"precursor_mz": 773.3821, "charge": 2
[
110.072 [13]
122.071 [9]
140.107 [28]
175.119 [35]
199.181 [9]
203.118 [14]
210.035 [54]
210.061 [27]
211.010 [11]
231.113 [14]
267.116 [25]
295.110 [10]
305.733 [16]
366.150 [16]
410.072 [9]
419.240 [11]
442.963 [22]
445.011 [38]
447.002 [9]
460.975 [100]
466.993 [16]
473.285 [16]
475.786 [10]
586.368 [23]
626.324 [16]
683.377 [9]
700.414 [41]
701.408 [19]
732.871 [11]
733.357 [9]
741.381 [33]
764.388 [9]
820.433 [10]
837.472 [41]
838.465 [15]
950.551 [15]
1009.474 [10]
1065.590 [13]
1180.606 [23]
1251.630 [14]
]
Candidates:
  M(+15.99)FADDLHNLNK(+56.03)R 0.90
Modified residues: oxidation on M1 and propionylation on K11
Theoretical neutral mass: 1544.7406 Da
Mass error: +5.9 ppm
Explained intensity: 48%
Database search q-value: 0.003
Taxon: Homo sapiens
Neutral mass: 1544.750 Da
Order taken from the database: M1-F2, N10-K11
Marked peaks: immonium H at 110.07, y1 at 175.12, b2-CH4SO at 231.11, a2 at 267.12, b2 at 295.11, b3 at 366.15, y6(2+) at 419.24, y3 at 473.29, y7(2+) at 475.79, y4 at 586.37, y10(2+) at 626.32, y5-NH3 at 683.38, y5 at 700.41, precursor-CH4SO(2+) at 741.38, y6-NH3 at 820.43, y6 at 837.47, y7 at 950.55, b9-CH4SO at 1009.47, y8 at 1065.59, y9 at 1180.61, y10 at 1251.63

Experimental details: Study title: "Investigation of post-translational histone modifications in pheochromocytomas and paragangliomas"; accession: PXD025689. The sample was sourced from Homo sapiens. The sample: extract: histone enrichment, propionylation and phenyl isocyanate derivatisation. Enzymatic digestion was performed using trypsin. Analysis was carried out on Q Exactive HF.